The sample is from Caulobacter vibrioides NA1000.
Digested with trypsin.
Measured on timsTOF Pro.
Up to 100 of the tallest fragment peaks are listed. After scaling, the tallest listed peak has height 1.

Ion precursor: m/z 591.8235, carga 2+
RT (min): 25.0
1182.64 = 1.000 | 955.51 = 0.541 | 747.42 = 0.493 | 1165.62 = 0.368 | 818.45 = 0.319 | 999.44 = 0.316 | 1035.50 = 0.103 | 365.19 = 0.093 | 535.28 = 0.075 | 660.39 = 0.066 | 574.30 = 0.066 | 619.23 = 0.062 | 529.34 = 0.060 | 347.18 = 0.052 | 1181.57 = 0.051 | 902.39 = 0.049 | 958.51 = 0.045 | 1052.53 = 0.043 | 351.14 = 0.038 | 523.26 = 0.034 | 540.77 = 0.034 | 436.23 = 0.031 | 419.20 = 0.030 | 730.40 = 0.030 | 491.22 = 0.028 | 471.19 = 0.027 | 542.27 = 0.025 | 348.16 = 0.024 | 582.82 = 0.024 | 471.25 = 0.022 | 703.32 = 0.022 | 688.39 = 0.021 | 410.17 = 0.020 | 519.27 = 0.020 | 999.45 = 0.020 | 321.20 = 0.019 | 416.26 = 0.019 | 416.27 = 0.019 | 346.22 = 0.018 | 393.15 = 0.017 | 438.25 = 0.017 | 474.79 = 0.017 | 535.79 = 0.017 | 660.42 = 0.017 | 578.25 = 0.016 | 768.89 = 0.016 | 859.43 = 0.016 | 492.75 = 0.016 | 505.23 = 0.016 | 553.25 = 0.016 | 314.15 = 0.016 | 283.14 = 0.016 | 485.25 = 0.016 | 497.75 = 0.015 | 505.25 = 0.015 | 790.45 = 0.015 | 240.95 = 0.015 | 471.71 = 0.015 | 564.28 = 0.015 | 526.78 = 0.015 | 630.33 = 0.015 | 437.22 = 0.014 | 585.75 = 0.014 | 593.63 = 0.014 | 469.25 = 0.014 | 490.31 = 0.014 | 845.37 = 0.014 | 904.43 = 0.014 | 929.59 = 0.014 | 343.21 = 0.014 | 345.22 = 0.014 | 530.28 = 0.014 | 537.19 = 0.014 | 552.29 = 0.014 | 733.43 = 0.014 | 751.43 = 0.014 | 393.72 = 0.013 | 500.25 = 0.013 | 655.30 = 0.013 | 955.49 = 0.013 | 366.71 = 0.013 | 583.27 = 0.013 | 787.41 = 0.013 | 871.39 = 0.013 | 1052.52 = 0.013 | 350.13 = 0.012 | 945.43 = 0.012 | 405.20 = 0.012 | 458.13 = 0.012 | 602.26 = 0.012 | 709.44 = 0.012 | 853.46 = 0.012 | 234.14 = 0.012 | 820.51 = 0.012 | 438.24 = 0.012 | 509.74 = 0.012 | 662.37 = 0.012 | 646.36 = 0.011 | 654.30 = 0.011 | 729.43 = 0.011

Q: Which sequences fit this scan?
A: LNHASMIAGIR - firm

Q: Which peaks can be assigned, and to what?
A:
mz,ion
345.22,y3
416.26,y4
529.34,y5
660.39,y6
747.42,y7
818.45,y8
955.51,y9
535.28,y10^2
365.19,b3
436.23,b4
523.26,b5
654.30,b6
730.40,y7-NH3
469.25,y9-H2O^2
1052.53,y10-NH3
347.18,b3-H2O
348.16,b3-NH3
419.20,b4-NH3
505.25,b5-H2O
582.82,precursor-H2O^2
1182.64,precursor

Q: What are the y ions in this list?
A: y3, y4, y5, y6, y7, y8, y9 and y10.